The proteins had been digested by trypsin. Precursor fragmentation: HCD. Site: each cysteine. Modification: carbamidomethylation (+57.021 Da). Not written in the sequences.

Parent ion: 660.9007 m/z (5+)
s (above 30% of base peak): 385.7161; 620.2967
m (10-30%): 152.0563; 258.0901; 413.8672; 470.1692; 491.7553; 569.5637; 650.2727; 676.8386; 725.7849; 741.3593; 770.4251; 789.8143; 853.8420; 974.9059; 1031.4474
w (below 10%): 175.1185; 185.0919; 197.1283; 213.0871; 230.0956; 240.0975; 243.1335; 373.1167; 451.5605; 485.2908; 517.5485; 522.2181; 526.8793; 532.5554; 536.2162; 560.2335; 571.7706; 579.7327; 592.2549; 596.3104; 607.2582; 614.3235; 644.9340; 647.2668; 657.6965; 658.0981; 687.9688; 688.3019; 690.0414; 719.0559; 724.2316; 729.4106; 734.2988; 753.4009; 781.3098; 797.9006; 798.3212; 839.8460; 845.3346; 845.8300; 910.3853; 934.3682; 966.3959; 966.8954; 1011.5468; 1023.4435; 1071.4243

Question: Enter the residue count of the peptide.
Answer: Residue count: 27.

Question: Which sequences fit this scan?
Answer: {"CSCCRPLHSYEQQLELPCPDPSTPGRR": "99%"}

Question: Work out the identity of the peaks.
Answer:
* 175.12 = y1
* 185.09 = PS internal
* 213.09 = PD internal
* 230.10 = PC-CO internal
* 243.13 = LE internal
* 258.09 = PC internal
* 373.12 = CPD internal
* 385.72 = y7(2+)
* 413.87 = y11(3+)
* 451.56 = y12(3+)
* 470.17 = PCPD internal
* 485.29 = y4
* 491.76 = y9(2+)
* 526.88 = b12(3+)
* 536.22 = b8(2+)
* 569.56 = b13(3+)
* 571.77 = y10(2+)
* 579.73 = b9(2+)
* 596.31 = PSTPGR internal
* 607.26 = b14(3+)
* 620.30 = y11(2+)
* 650.27 = b15(3+)
* 676.84 = y12(2+)
* 687.97 = b16(3+)
* 688.30 = b16(3+) iso1
* 724.23 = b5
* 725.78 = b11(2+)
* 741.36 = y13(2+)
* 753.40 = y7-NH3
* 770.43 = y7
* 789.81 = b12(2+)
* 797.90 = y14(2+)
* 845.33 = b13-NH3(2+)
* 845.83 = b13-NH3(2+) iso1
* 853.84 = b13(2+)
* 910.39 = b14(2+)
* 934.37 = b7
* 966.40 = b15-NH3(2+)
* 966.90 = b15-NH3(2+) iso1
* 974.91 = b15(2+)
* 1031.45 = b16(2+)
* 1071.42 = b8

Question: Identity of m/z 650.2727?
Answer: The peak at m/z 650.2727 is assigned to b15(3+), which represents the first 15 residues (CSCCRPLHSYEQQLE), charge 3+.

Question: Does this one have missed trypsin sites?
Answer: It contains 1, located after R26.